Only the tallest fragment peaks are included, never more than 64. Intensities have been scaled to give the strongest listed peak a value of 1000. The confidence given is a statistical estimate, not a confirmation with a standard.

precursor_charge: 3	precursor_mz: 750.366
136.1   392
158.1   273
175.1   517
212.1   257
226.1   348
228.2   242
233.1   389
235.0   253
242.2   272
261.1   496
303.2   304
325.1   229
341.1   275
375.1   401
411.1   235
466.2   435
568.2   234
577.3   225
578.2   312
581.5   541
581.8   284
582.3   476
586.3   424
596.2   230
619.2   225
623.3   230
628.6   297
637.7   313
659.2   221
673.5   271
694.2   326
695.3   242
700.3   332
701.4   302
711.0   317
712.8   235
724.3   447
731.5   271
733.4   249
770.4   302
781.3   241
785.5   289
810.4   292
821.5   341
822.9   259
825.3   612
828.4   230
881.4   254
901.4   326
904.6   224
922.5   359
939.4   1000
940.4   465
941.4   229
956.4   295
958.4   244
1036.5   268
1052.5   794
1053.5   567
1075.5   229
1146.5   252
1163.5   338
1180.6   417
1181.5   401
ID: M(+15.99)LNPNLEQIQLNTEEYQR
Probability: 99%
Modified residues: oxidation on M1
Calculated monoisotopic mass: 2248.0794 Da
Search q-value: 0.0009
Protein: UBA/THIF-type NAD/FAD binding fold (Tery_1108, Q116V2)
Position in protein: 1-18
Species: Trichodesmium erythraeum
Residues whose order the peaks leave open: M1-L2, P4-N5, L6-E7
Peak identities: 939.4 y7 | 1052.5 y8 | 825.3 y6 | 1053.5 y8 M+1 | 175.1 y1 | 261.1 b2 | 940.4 y7 M+1 | 724.3 y5 | 466.2 y3 | 586.3 b5 | 1180.6 y9 | 375.1 b3 | 136.1 imm. Y | 233.1 a2 | 303.2 y2 | 956.4 b8 | 810.4 b7-H2O | 581.8 y9-H2O^2+ | 158.1 y1-NH3 | 712.8 b12^2+ | 568.2 b5-H2O | 828.4 b7 | 577.3 y4-H2O

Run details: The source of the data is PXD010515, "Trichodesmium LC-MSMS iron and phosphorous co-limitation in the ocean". The origin of the sample is Trichodesmium erythraeum IMS101. Digestion: trypsin. What were the spectra measured on? Orbitrap Fusion. Fragment m/z values are accurate only to about 0.5.